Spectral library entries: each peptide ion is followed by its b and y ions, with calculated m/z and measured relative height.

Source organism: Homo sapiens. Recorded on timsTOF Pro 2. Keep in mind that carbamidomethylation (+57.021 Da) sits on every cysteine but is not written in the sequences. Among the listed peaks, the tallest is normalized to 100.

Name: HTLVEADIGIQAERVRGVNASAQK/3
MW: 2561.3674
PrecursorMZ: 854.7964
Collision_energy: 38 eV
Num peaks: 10
239.114 97 b2
451.266 59 b4
580.309 59 b5
766.373 54 b7
879.457 57 b8
899.008 69 y17++
1056.561 100 y20++
1106.096 31 y21++
1162.638 77 y22++
1213.161 85 y23++

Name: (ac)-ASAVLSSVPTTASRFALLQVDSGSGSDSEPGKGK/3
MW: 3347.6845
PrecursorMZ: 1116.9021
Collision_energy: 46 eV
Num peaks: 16
272.124 53 b3
371.193 91 b4
484.277 78 b5
486.303 40 y5
571.309 57 b6
702.378 39 y7
817.405 72 y8
824.395 100 y17++
854.462 21 b9
1021.568 70 b20++
1111.556 96 y22++
1223.135 32 b25++
1296.649 28 y26++
1346.183 87 y27++
1370.727 35 b14
1433.215 80 y29++

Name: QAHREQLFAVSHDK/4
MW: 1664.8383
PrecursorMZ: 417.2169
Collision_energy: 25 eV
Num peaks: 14
311.656 59 b5++
328.672 69 y6++
399.199 61 y3
432.228 69 b7++
486.231 100 y4
505.762 60 b8++
541.281 46 b9++
585.299 25 y5
656.336 52 y6
665.349 37 y11++
733.879 39 y12++
750.364 74 b6
803.405 41 y7
916.489 38 y8

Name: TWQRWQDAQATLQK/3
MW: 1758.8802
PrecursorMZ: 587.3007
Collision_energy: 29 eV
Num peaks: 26
275.171 22 y2
288.134 31 b2
380.222 40 y7++
388.255 46 y3
416.193 24 b3
437.735 34 y8++
489.303 42 y4
501.233 47 b7++
536.752 33 b8++
560.340 47 y5
572.294 36 b4
600.781 42 b9++
636.299 29 b10++
672.855 37 y11++
686.823 50 b11++
688.399 19 y6
736.884 100 y12++
758.373 26 b5
759.436 17 y7
829.924 40 y13++
874.463 31 y8
886.432 31 b6
1001.459 22 b7
1002.521 15 y9
1072.496 10 b8
1200.554 11 b9

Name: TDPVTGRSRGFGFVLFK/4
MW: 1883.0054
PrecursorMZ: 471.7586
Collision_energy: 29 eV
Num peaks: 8
294.181 54 y2
407.265 100 y3
579.327 44 y10++
653.402 49 y5
710.424 45 y6
727.373 37 b7
736.412 59 y13++
785.946 54 y14++

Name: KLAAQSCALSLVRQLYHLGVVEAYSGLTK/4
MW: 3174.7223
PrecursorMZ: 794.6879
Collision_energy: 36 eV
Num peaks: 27
313.223 54 b3
370.203 80 y7++
384.261 30 b4
418.266 53 y4
505.298 70 y5
512.319 75 b5
599.351 15 b6
618.845 81 y12++
668.361 45 y6
687.375 50 y13++
739.398 100 y7
820.469 57 b15++
830.419 49 b8
868.441 84 y8
889.478 82 y16++
902.001 49 b16++
967.509 57 y9
967.528 25 y17++
970.530 82 b17++
1017.063 48 y18++
1027.072 45 b18++
1030.535 56 b10
1066.578 22 y10
1117.121 57 y20++
1123.599 54 y11
1236.683 83 y12
1536.806 12 y14

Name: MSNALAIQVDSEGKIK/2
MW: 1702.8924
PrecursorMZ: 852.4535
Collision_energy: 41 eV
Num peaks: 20
333.123 47 b3
388.292 39 y3
404.160 57 b4
445.313 53 y4
517.244 50 b5
574.356 43 y5
588.281 81 b6
661.388 44 y6
701.365 59 b7
776.415 66 y7
829.424 29 b8
875.483 100 y8
928.492 31 b9
1003.542 19 y9
1043.519 5 b10
1116.626 10 y10
1187.663 30 y11
1259.594 46 b12
1300.747 40 y12
1371.784 24 y13

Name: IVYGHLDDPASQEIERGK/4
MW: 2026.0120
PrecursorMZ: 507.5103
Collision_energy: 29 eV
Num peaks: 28
213.160 36 b2
360.235 30 y3
366.206 16 y6++
430.235 25 y7++
457.224 39 b8++
473.751 48 y8++
489.278 50 y4
557.796 39 y10++
570.303 23 b5
602.362 50 y5
615.310 17 y11++
672.823 20 y12++
683.388 17 b6
713.336 22 b13++
729.365 23 y13++
731.405 80 y6
797.895 28 y14++
798.414 20 b7
826.405 14 y15++
859.463 100 y7
912.450 11 b16++
913.441 16 b8
946.495 35 y8
1017.532 10 y9
1081.531 11 b10
1114.585 15 y10
1229.612 6 y11
1344.639 11 y12

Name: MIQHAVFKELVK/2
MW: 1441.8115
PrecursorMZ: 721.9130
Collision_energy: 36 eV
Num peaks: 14
246.181 73 y2
359.265 58 y3
510.249 84 b4
581.286 66 b5
616.403 59 y5
680.355 25 b6
763.471 66 y6
827.423 57 b7
862.540 57 y7
933.577 100 y8
955.518 76 b8
1070.636 37 y9
1084.561 45 b9
1198.694 50 y10

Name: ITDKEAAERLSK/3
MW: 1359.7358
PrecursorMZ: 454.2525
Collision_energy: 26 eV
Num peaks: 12
234.145 20 y2
387.727 21 y7++
503.330 11 y4
516.296 46 y9++
573.809 26 y10++
607.822 20 b11++
624.333 100 y11++
632.373 11 y5
658.341 9 b6
703.410 19 y6
774.447 25 y7
903.489 19 y8

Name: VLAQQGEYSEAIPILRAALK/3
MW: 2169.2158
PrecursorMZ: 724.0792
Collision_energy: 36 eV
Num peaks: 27
260.197 41 y2
284.197 52 b3
412.255 57 b4
441.300 44 y8++
540.314 30 b5
558.372 17 y5
597.882 62 y11++
641.398 38 y12++
671.456 13 y6
722.930 47 y13++
726.378 52 b7
784.540 15 y7
787.451 40 y14++
815.962 63 y15++
879.991 50 y16++
881.593 100 y8
889.441 34 b8
944.020 45 y17++
976.473 24 b9
979.539 68 y18++
994.677 29 y9
1036.081 33 y19++
1065.714 26 y10
1105.516 4 b10
1176.553 32 b11
1573.895 8 y14
1630.916 25 y15

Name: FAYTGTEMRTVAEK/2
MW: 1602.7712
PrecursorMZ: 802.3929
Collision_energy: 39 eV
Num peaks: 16
347.193 100 y3
382.176 43 b3
446.261 87 y4
483.224 74 b4
540.245 64 b5
703.410 75 y6
770.336 95 b7
834.450 75 y7
1057.477 47 b9
1064.541 28 y9
1121.562 61 y10
1222.610 61 y11
1257.593 38 b11
1328.630 56 b12
1456.710 59 y13
1457.673 30 b13